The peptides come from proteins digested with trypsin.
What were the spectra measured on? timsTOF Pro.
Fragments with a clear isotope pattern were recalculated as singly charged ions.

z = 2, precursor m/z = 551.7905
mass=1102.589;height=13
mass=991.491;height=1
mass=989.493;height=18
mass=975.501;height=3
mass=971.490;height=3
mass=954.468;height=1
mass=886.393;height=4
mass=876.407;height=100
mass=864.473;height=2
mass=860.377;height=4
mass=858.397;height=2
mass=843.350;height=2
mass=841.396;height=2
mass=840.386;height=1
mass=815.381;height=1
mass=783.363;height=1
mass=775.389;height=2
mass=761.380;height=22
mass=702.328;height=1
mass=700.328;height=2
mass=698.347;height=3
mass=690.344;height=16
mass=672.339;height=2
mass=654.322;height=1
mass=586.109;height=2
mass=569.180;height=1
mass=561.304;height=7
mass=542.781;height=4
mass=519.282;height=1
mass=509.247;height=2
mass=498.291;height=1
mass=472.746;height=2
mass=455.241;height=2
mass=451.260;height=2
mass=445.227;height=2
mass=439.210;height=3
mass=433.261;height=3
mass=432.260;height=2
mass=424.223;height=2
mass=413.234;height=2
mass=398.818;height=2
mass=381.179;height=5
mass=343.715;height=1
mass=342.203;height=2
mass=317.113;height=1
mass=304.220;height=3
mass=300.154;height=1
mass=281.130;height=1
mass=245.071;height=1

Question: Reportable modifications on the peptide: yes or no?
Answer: None.

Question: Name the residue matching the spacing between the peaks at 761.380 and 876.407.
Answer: The observed gap, 115.027, agrees with the residue mass of aspartate (D), 115.027.

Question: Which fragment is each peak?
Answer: 432.26 y3+ +EKR | 561.30 y4+ +E | 690.34 y5+ +E | 761.38 y6+ +A | 876.41 y7+ +D | 989.49 y8+ +I | 342.20 b3+ +LID | 672.34 y5-H2O+ | 858.40 y7-H2O+ | 971.49 y8-H2O+ | 542.78 p-H2O++ | 300.15 IDA internal

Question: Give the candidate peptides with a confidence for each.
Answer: LIDAEEEKR, probability 99%